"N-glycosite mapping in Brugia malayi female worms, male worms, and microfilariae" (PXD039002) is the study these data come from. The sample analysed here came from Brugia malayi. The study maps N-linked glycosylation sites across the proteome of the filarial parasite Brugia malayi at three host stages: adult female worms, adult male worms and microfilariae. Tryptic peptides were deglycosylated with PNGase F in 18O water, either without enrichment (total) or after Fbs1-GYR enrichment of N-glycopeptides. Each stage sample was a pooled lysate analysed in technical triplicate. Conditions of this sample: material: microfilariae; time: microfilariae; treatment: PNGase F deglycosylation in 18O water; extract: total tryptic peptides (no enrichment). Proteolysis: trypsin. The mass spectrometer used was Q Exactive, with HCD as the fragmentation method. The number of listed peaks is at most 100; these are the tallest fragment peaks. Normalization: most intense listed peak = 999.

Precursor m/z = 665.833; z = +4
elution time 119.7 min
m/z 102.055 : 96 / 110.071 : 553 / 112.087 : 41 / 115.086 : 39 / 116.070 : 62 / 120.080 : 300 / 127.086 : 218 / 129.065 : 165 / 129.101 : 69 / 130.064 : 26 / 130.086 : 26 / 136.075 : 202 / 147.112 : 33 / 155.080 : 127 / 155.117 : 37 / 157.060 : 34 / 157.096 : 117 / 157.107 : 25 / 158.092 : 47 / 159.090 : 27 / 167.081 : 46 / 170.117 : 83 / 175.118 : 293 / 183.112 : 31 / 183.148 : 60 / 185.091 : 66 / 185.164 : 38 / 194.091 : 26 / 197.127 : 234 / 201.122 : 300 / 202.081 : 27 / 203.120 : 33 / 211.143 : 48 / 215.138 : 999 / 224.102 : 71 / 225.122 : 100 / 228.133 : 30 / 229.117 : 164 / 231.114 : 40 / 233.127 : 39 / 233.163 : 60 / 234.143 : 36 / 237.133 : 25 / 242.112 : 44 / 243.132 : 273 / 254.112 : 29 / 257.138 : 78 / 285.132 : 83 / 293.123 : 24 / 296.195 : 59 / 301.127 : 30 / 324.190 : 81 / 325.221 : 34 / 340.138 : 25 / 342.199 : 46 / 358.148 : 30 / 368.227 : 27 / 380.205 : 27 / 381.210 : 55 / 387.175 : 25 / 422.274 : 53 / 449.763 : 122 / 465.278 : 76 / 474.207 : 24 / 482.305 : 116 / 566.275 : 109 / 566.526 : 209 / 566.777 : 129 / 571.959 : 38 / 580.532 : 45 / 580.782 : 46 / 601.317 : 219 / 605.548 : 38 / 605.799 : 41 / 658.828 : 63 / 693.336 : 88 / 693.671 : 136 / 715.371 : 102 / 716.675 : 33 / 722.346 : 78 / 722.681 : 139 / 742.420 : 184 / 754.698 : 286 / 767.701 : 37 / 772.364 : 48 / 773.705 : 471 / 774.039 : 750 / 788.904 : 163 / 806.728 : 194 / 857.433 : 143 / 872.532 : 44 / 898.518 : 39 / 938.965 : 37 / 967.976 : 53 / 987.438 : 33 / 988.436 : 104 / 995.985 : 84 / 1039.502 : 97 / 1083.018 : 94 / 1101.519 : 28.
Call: EIVGPSSGGYHFIDSTDRPYPPLR (99%)
PTMs: none
Molecular formula: C120H178N32O37
Share of listed intensity explained: 79%
Cleavages seen: 16 of 23
Protein match: Cytochrome c oxidase subunit 4 (bma-cox-4, A0A0J9XP44)
Location: 44-67
Residues whose order the peaks leave open: E1-I2, S15-D17, P19-Y20, P21-L23
Assigned peaks: 175.118: y1, 482.305: y4, 742.420: y6, 898.518: y7, 449.763: y7²⁺, 601.317: y10²⁺, 658.828: y11²⁺, 715.371: y12²⁺, 788.904: y13²⁺, 857.433: y14²⁺, 571.959: y14³⁺, 938.965: y15²⁺, 995.985: y17²⁺, 1039.502: y18²⁺, 693.336: y18³⁺, 1083.018: y19²⁺, 722.346: y19³⁺, 754.698: y20³⁺, 773.705: y21³⁺, 580.532: y21⁴⁺, 806.728: y22³⁺, 243.132: b2, 342.199: b3, 157.107: y1-H2O, 158.092: y1-NH3, 368.227: y3-NH3, 465.278: y4-NH3, 225.122: b2-H2O, 324.190: b3-H2O, 381.210: b4-H2O, 102.055: a1, 215.138: a2, 127.086: internal GP-CO, 129.101: internal VG-CO, 155.080: internal GP, 157.096: internal VG, 167.081: internal PS-H2O, 183.148: internal PL-CO, 185.091: internal PS, 201.122: internal ID-CO, 202.081: internal SGG, 211.143: internal PL, 224.102: internal GPS-H2O, 229.117: internal ID, 242.112: internal GPS, 257.138: internal HF-CO, 285.132: internal HF, 301.127: internal YH, 358.148: internal GYH, 110.071: H immonium, 112.087: R-NH3 immonium, 120.080: F immonium, 136.075: Y immonium, 580.782: y21⁴⁺ iso1, 693.671: y18³⁺ iso1, 722.681: y19³⁺ iso1, 774.039: y21³⁺ iso1